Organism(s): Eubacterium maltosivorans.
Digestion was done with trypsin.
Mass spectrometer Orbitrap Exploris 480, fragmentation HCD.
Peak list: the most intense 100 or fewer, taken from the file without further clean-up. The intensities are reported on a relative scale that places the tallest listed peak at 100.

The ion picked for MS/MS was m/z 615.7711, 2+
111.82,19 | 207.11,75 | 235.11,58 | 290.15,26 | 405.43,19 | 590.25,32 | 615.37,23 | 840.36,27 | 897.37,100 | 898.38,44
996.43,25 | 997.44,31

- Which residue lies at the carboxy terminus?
  R = arginine.

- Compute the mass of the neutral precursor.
  A neutral mass of 1229.528 Da follows from (m/z − 1.00728) × 2.

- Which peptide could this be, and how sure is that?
  * SFVGSYGQDDR - secure, 99%

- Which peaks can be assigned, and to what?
    207.11 a2
  235.11 b2
  290.15 y2
  590.25 y5
  840.36 y7
  897.37 y8
  996.43 y9
  997.44 y9 iso1

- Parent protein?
  M18 family aminopeptidase (CPZ25_005430, A0A4P9C837), residues 267 to 277.

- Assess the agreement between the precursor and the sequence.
  Error -2.9 ppm vs. calculated m/z 615.7729.